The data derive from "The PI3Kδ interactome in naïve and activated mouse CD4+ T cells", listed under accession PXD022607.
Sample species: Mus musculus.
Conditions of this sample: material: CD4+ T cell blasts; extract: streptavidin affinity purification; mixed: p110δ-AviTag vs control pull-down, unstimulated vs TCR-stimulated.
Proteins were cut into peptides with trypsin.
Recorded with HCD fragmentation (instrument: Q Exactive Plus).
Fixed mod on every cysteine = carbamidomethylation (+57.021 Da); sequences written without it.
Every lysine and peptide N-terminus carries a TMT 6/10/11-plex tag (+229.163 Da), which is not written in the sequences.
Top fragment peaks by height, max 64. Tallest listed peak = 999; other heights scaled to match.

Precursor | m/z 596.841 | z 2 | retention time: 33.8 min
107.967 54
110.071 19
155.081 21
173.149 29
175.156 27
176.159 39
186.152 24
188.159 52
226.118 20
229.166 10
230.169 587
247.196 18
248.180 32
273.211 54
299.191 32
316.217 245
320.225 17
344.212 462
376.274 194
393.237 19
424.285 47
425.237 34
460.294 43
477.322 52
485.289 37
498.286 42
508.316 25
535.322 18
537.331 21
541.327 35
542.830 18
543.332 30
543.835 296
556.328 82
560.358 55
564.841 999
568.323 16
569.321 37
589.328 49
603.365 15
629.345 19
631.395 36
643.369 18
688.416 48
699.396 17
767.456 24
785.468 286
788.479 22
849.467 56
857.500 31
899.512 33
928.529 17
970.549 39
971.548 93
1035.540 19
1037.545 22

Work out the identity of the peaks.
| m/z | ion |
|---|---|
| 376.274 | y_1 +K |
| 477.322 | y_2 +T |
| 849.467 | y_6 |
| 425.237 | y_6++ |
| 344.212 | b_1 +N |
| 498.286 | b_3 +PG |
| 569.321 | b_4 +A |
| 460.294 | y_2-NH3 |
| 560.358 | y_3-CH4SO |
| 631.395 | y_4-CH4SO |
| 688.416 | y_5-CH4SO |
| 785.468 | y_6-CH4SO |
| 393.237 | y_6-CH4SO++ |
| 316.217 | a_1 |
| 541.327 | a_4 |
| 564.841 | p-CH4SO++ |
| 226.118 | int. PGA |
| 230.169 | intact tag |

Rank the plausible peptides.
NPGAM(ox)TK
Conf.: almost certain

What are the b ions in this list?
b1, b3 and b4.

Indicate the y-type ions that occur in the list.
y1, y2 and y6.

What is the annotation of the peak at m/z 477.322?
The annotation at m/z 477.322 is y_2, which stands for the last 2 residues (TK), charge 1+.

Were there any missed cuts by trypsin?
No missed sites.